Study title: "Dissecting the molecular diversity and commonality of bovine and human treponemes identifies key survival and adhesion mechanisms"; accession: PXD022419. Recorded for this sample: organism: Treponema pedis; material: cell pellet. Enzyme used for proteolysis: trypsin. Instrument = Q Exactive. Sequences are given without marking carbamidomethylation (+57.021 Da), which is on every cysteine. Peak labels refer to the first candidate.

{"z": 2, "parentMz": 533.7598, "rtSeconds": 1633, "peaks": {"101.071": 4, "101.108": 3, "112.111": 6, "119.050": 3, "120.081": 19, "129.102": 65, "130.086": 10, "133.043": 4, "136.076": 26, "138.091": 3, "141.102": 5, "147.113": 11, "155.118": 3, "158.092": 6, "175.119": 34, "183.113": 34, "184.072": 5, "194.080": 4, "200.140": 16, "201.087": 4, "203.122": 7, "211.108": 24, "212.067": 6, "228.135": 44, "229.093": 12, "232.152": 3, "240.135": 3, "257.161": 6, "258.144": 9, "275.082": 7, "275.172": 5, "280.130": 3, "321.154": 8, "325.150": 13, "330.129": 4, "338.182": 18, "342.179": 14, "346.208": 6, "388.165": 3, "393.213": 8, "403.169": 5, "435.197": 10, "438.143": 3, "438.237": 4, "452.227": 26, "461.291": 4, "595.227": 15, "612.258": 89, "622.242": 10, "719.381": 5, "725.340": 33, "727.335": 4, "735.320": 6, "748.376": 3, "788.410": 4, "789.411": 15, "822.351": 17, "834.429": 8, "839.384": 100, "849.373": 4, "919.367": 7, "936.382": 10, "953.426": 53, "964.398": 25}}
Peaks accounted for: 175.119 = y(1) +R, 338.182 = y(2) +Y, 452.227 = y(3) +N, 612.258 = y(4) +C, 725.340 = y(5) +L, 839.384 = y(6) +N, 953.426 = y(7) +N, 228.135 = b(2) +LN, 342.179 = b(3) +N, 158.092 = y(1)-NH3, 321.154 = y(2)-NH3, 435.197 = y(3)-NH3, 595.227 = y(4)-NH3, 822.351 = y(6)-NH3, 211.108 = b(2)-NH3, 325.150 = b(3)-NH3, 438.237 = b(4)-NH3, 200.140 = a(2), 229.093 = internal NN, 275.082 = internal CN, 388.165 = internal NLC, 438.143 = internal CNY, 133.043 = imm. C(cam), 136.076 = imm. Y
Call: LNNLCNYR (confident, 99%)
Modified residues: only the fixed ones
Formula: C44H71N15O14S
Intensity explained: 62%
Protein match: Probable cytosol aminopeptidase (pepA, S5ZYP5)
Location: 95-102
Measured neutral mass: 1065.505 Da
Residues the ladder does not order: none